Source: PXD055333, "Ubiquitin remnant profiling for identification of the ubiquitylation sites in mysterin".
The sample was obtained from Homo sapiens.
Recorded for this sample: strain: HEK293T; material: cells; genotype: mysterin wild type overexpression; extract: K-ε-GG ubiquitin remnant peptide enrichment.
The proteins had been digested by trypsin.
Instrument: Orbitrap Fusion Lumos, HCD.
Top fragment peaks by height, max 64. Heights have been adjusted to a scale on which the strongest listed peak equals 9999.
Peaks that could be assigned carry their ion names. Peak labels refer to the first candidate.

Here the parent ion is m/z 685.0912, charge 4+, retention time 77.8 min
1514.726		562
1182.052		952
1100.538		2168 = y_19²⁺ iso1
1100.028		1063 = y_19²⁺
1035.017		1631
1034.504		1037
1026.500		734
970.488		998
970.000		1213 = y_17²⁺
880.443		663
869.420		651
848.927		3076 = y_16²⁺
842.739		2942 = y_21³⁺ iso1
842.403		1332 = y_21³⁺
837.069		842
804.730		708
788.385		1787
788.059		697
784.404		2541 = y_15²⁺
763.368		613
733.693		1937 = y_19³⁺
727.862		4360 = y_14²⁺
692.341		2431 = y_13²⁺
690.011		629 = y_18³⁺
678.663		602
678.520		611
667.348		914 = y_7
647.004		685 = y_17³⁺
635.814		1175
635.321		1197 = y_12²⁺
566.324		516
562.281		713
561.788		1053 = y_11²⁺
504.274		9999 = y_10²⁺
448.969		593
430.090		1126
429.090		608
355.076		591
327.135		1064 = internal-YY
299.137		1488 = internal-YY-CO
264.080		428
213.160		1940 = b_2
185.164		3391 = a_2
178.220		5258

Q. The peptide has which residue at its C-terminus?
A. R, arginine.

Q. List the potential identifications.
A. VLYYMEK[GG]ELANFDPSRPGPPSGR, firm